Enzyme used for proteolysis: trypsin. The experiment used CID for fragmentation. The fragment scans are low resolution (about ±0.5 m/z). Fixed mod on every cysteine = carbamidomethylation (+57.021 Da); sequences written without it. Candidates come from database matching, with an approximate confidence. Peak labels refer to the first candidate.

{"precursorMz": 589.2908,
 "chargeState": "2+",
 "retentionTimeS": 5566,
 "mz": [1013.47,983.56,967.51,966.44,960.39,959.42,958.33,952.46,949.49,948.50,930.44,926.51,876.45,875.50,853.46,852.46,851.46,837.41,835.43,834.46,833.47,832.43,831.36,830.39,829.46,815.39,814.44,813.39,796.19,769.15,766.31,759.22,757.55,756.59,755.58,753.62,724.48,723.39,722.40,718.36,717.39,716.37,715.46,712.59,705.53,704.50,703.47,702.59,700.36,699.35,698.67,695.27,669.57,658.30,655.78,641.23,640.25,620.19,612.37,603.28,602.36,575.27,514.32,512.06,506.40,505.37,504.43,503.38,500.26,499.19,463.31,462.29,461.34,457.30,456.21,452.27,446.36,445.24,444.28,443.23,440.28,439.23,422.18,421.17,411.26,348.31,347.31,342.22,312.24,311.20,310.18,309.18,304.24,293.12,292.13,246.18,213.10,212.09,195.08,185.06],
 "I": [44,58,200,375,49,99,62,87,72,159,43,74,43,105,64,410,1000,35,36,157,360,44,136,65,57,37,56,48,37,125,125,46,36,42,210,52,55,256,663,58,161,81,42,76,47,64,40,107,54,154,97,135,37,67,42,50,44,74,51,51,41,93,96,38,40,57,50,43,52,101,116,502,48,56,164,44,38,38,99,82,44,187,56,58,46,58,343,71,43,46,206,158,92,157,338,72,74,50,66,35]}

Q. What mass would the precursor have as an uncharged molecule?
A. From (m/z − 1.00728) × 2 we get 1176.567 Da.

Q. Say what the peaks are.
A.
246.18: y2
347.31: y3
462.29: y4
575.27: y5
722.40: y6
851.46: y7
966.44: y8
212.09: b2
456.21: b4
603.28: b5
716.37: b6
831.36: b7
444.28: y4-18
704.50: y6-18
948.50: y8-18
195.08: b2-17
309.18: b3-18
310.18: b3-17
439.23: b4-17
699.35: b6-17
813.39: b7-18
814.44: b7-17
1013.47: b9-18
440.28: b4-17 M+1
457.30: b4 M+1
463.31: y4 M+1
700.36: b6-17 M+1
723.39: y6 M+1
815.39: b7-17 M+1
832.43: b7 M+1
852.46: y7 M+1
967.51: y8 M+1

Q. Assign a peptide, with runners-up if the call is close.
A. NPDEFLDTVK
Confidence: 99%

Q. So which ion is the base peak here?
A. You are looking at y7 at m/z 851.46, which corresponds to the last 7 residues (EFLDTVK), charge 1+.

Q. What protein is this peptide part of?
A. GTP pyrophosphokinase (B9G79_11015, A0A1Z3N9D2, Bdellovibrio bacteriovorus), residues 385 to 394 (shared; other genes: 1).

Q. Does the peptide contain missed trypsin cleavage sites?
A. Missed cleavages: none.

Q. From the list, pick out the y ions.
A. y2, y3, y4, y5, y6, y7 and y8.